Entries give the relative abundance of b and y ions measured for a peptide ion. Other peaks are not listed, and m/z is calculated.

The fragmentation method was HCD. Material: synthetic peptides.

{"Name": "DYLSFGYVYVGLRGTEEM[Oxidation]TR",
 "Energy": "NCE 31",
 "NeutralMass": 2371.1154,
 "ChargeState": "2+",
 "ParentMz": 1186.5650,
 "mz_array": [1129.052, 175.119, 279.098, 1165.563, 552.245, 423.202, 392.182, 846.367, 839.356, 479.214, 945.435, 714.351, 276.167],
 "intensity_array": [1000, 531, 412, 323, 297, 281, 226, 130, 119, 99, 90, 74, 63],
 "ann": ["y19²⁺", "y1", "b2", "y10", "y4", "y3", "b3", "b7", "y7", "b4", "b8", "y12²⁺", "y2"]}

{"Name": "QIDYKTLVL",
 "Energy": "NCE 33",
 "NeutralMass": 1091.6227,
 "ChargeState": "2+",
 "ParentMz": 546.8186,
 "mz_array": [132.102, 231.170, 851.487, 357.177, 573.397, 242.150, 736.460, 481.271, 862.467, 520.240, 749.383, 961.535, 648.335, 375.195, 964.571, 431.737, 445.302],
 "intensity_array": [1000, 657, 285, 248, 230, 169, 129, 104, 96, 92, 71, 55, 55, 28, 25, 24, 20],
 "ann": ["y1", "y2", "y7", "b3", "y5", "b2", "y6", "b8²⁺", "b7", "b4", "b6", "b8", "b5", "b6²⁺", "y8", "b7²⁺", "y4"]}

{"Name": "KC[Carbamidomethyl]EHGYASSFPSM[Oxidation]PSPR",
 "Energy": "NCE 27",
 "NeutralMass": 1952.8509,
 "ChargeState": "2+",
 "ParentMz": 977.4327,
 "mz_array": [787.377, 555.234, 913.385, 1399.631, 1179.546, 1108.509, 768.849, 1167.489, 846.356, 934.445, 456.257, 418.175, 1342.610, 1536.690, 1498.609],
 "intensity_array": [1000, 828, 748, 726, 637, 475, 445, 410, 370, 359, 352, 334, 315, 313, 310],
 "ann": ["y7", "b4", "y16²⁺", "y13", "y11", "y10", "y14²⁺", "b10", "b7", "y8", "y4", "b3", "y12", "y14", "b13"]}

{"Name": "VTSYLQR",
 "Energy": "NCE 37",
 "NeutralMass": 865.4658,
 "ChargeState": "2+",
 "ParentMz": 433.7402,
 "mz_array": [666.357, 767.405, 175.119, 416.262, 579.325, 303.178, 201.123],
 "intensity_array": [1000, 501, 377, 330, 275, 166, 134],
 "ann": ["y5", "y6", "y1", "y3", "y4", "y2", "b2"]}

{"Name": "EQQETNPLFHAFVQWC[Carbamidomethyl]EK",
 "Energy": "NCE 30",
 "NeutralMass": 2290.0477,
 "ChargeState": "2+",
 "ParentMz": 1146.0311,
 "mz_array": [1561.762, 1204.557, 436.186, 622.265, 750.324, 996.461, 258.108, 1351.625, 849.392, 1067.498, 1675.805, 1541.738, 1224.564, 386.167, 1017.481, 616.257, 147.113],
 "intensity_array": [1000, 959, 944, 797, 589, 587, 574, 523, 499, 482, 429, 265, 215, 196, 160, 148, 116],
 "ann": ["y12", "y9", "y3", "y4", "y5", "y7", "b2", "y10", "y6", "y8", "y13", "b13", "b10", "b3", "y16²⁺", "b5", "y1"]}

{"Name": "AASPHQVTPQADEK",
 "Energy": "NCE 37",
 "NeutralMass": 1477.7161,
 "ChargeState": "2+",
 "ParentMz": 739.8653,
 "mz_array": [687.331, 276.155, 788.378, 576.786, 147.113, 462.219, 887.447, 592.284, 792.400, 391.182, 1015.505, 464.225, 143.081, 691.352, 625.312, 1152.564, 230.114, 590.278, 327.166, 1017.511, 1203.575, 1088.548, 544.778],
 "intensity_array": [1000, 539, 428, 365, 349, 348, 342, 340, 303, 252, 232, 227, 224, 217, 145, 120, 113, 80, 68, 41, 40, 32, 29],
 "ann": ["y6", "y2", "y7", "y10²⁺", "y1", "y4", "y8", "b6", "b8", "y3", "y9", "b5", "b2", "b7", "y11²⁺", "y10", "b3", "y5", "b4", "b10", "b12", "b11", "b11²⁺"]}

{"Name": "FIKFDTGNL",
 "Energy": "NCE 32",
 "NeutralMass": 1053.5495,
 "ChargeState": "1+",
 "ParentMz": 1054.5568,
 "mz_array": [794.404, 536.323, 651.350, 261.160, 752.398, 923.462, 389.255, 809.419],
 "intensity_array": [1000, 678, 646, 298, 255, 202, 201, 186],
 "ann": ["y7", "b4", "b5", "b2", "b6", "b8", "b3", "b7"]}

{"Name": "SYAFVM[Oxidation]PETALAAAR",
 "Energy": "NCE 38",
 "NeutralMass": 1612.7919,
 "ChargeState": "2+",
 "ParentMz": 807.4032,
 "mz_array": [899.495, 251.103, 322.140, 673.399, 175.119, 1046.530, 388.230, 469.208, 572.352, 802.442, 501.314, 317.193, 246.156, 450.251, 1145.598, 568.277, 523.769, 1292.667],
 "intensity_array": [1000, 500, 492, 155, 142, 86, 65, 63, 54, 52, 49, 42, 31, 24, 21, 19, 11, 7],
 "ann": ["y9", "b2", "b3", "y7", "y1", "y10", "y4", "b4", "y6", "y8", "y5", "y3", "y2", "y9²⁺", "y11", "b5", "y10²⁺", "y12"]}

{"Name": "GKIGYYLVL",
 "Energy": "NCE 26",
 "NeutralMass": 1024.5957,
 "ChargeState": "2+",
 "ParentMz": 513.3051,
 "mz_array": [795.440, 894.508, 132.102, 231.170, 682.356, 186.124, 519.293, 398.224, 299.208, 507.318, 447.758, 344.254, 356.229, 840.487, 341.682],
 "intensity_array": [1000, 472, 431, 425, 272, 126, 98, 64, 43, 32, 30, 19, 16, 14, 14],
 "ann": ["b7", "b8", "y1", "y2", "b6", "b2", "b5", "b7²⁺", "b3", "y4", "b8²⁺", "y3", "b4", "y7", "b6²⁺"]}

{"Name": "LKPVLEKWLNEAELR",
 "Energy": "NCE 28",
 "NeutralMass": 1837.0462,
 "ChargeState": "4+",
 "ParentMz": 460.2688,
 "mz_array": [417.246, 288.203, 488.283, 242.186, 617.325, 175.119, 611.371, 675.893, 438.307, 554.350, 644.338, 579.817, 731.368, 700.880, 532.963, 551.392, 497.808, 244.645, 1030.532, 276.199, 575.661, 680.434, 844.452, 340.721, 407.917, 450.931, 750.414, 994.608, 798.941, 270.181, 711.411, 209.126, 366.188, 369.902, 404.768, 1107.693, 144.605],
 "intensity_array": [1000, 567, 520, 213, 211, 178, 138, 104, 103, 100, 93, 63, 48, 41, 41, 40, 38, 36, 35, 34, 34, 31, 31, 30, 29, 19, 16, 12, 11, 10, 9, 8, 6, 6, 6, 5, 5],
 "ann": ["y3", "y2", "y4", "b2", "y5", "y1", "b10²⁺", "b11²⁺", "b4", "b9²⁺", "y10²⁺", "y9²⁺", "y6", "y11²⁺", "y13³⁺", "b5", "b8²⁺", "y4²⁺", "y8", "b5²⁺", "y14³⁺", "b6", "y7", "b6²⁺", "b10³⁺", "b11³⁺", "y12²⁺", "b8", "y13²⁺", "b7³⁺", "b12²⁺", "y3²⁺", "y6²⁺", "b9³⁺", "b7²⁺", "b9", "y2²⁺"]}

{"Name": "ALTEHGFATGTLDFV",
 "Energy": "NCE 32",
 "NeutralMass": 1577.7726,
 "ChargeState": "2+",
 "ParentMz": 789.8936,
 "mz_array": [1314.632, 265.155, 827.405, 756.367, 1086.521, 928.452, 552.278, 609.299, 985.474, 286.176, 185.128, 1199.605, 543.764, 118.086, 380.182, 657.820, 464.730, 1461.701, 752.383, 1164.568, 415.219],
 "intensity_array": [1000, 910, 647, 502, 379, 296, 268, 261, 232, 160, 135, 124, 86, 83, 53, 49, 46, 34, 22, 21, 18],
 "ann": ["b13", "y2", "b8", "b7", "b11", "b9", "b5", "b6", "b10", "b3", "b2", "b12", "b11²⁺", "y1", "y3", "b13²⁺", "b9²⁺", "b14", "y7", "y11", "b4"]}

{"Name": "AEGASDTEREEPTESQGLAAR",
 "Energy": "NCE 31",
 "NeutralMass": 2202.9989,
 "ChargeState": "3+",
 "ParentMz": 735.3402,
 "mz_array": [1002.467, 938.438, 258.108, 201.087, 894.922, 973.956, 487.299, 1029.532, 831.432, 837.408, 175.119, 1175.481, 515.270, 702.389, 615.357, 944.414, 317.193],
 "intensity_array": [1000, 648, 290, 241, 204, 192, 158, 157, 152, 116, 114, 113, 106, 103, 67, 67, 65],
 "ann": ["y19²⁺", "y17²⁺", "b3", "b2", "y16²⁺", "y18²⁺", "y5", "y10", "y8", "y15²⁺", "y1", "b11", "y10²⁺", "y7", "y6", "b18²⁺", "y3"]}

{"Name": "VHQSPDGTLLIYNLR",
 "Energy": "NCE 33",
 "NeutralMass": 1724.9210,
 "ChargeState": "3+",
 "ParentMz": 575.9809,
 "mz_array": [565.309, 678.393, 791.477, 822.374, 935.458, 402.246, 175.119, 452.225, 237.135, 1048.542, 411.691, 365.193, 904.561, 721.326, 664.305, 288.203, 468.233, 339.700, 283.158, 524.775, 361.167, 396.242, 332.656, 549.278, 1062.631, 1161.626, 275.143],
 "intensity_array": [1000, 898, 527, 290, 273, 176, 139, 133, 115, 115, 88, 86, 74, 54, 47, 40, 40, 32, 17, 13, 12, 11, 10, 10, 9, 9, 5],
 "ann": ["y4", "y5", "y6", "b8", "b9", "y3", "y1", "b4", "b2", "b10", "b8²⁺", "b3", "y7", "b7", "b6", "y2", "b9²⁺", "y5²⁺", "y4²⁺", "b10²⁺", "b7²⁺", "y6²⁺", "b6²⁺", "b5", "y9", "b11", "b5²⁺"]}

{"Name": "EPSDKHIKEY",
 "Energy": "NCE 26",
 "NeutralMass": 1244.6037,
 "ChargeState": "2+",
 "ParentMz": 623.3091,
 "mz_array": [558.788, 439.219, 532.772, 689.362, 311.124, 552.303, 510.261, 935.495],
 "intensity_array": [1000, 583, 512, 380, 242, 226, 217, 207],
 "ann": ["y9²⁺", "y3", "b9²⁺", "y5", "y2", "y4", "y8²⁺", "b8"]}